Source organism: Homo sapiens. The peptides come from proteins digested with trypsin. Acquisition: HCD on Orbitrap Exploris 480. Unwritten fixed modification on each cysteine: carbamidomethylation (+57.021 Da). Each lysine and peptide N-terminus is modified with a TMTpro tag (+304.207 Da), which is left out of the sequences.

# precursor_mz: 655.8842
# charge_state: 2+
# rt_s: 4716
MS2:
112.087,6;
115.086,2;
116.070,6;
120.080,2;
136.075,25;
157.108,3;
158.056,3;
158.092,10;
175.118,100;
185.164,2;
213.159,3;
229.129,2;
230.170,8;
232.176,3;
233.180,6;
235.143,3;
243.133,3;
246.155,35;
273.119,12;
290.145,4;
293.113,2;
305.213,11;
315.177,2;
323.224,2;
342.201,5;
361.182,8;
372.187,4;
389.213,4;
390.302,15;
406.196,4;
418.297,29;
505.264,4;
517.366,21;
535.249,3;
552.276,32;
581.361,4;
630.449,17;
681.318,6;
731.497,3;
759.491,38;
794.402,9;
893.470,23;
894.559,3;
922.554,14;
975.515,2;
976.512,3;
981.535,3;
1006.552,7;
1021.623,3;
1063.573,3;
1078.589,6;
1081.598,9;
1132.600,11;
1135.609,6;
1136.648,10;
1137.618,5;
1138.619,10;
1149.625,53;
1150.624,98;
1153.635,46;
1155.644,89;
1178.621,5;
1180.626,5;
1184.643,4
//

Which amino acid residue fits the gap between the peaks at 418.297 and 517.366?
The two peaks differ by 99.069; this matches valine (V), residue mass 99.068.

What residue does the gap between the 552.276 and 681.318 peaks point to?
The residue matching the gap of 129.042 is glutamate (E), residue mass 129.043.

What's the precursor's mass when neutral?
The value is 1309.754 Da, the product of (m/z − 1.00728) and 2.

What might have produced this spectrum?
IVIEYVDR (0.99)

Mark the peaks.
112.087  imm. R-NH3
136.075  imm. Y
157.108  y1-H2O
158.092  y1-NH3
175.118  y1
185.164  int. VI-CO
213.159  int. VI
243.133  int. IE
273.119  y2-NH3
290.145  y2
293.113  int. EY
305.213  tag ion
342.201  int. VIE
372.187  y3-NH3
389.213  y3
390.302  a1
406.196  int. IEY
418.297  b1
505.264  int. VIEY
517.366  b2
535.249  y4-NH3
552.276  y4
630.449  b3
681.318  y5
731.497  a4
759.491  b4
794.402  y6
893.470  y7
894.559  a5
922.554  b5
1021.623  b6
1136.648  b7